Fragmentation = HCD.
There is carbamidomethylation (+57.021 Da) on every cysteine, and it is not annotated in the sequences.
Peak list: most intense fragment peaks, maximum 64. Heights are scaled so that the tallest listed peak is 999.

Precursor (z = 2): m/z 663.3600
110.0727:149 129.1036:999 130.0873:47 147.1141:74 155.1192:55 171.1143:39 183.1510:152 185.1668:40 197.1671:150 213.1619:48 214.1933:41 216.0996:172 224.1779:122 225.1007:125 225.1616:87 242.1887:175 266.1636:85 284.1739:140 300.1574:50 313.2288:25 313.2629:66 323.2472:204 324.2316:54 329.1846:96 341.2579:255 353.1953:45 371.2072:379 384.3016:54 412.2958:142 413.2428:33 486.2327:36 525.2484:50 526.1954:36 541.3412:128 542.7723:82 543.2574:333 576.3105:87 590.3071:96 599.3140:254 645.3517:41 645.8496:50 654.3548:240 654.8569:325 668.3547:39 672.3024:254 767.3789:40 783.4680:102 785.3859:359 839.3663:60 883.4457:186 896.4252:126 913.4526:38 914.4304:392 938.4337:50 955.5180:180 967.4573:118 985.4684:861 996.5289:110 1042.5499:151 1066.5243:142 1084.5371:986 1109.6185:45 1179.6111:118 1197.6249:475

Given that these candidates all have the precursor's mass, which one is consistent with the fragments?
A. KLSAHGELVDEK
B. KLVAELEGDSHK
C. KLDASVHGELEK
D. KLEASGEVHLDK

B, peptide KLVAELEGDSHK. Number of matched b and y ions: 8 for A, 22 for B, 8 for C and 8 for D.

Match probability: 99%
Identified fragments:
129.1036  y1-18
1084.5371  y10
985.4684  y9
1197.6249  y11
914.4304  y8
371.2072  y3
785.3859  y7
543.2574  y5
654.8569  precursor-18^2+ isotope
341.2579  b3
672.3024  y6
599.3140  y11^2+
654.3548  precursor-18^2+
323.2472  b3-18
955.5180  b9
242.1887  b2
1042.5499  b10
110.0727  immonium H
412.2958  b4
1066.5243  y10-18
284.1739  y2
541.3412  b5
896.4252  y8-18
225.1007  SH internal
224.1779  b2-18
1179.6111  b11
967.4573  y9-18
783.4680  b7
590.3071  b11^2+
225.1616  b2-17
266.1636  y2-18
542.7723  y10^2+
147.1141  y1
313.2629  a3
384.3016  a4
324.2316  b3-17
525.2484  y5-18
300.1574  VAE internal
213.1619  LV internal
130.0873  y1-17
353.1953  y3-18
214.1933  a2
767.3789  y7-18
185.1668  LV-28 internal
171.1143  VA internal
486.2327  y4
413.2428  LVAE internal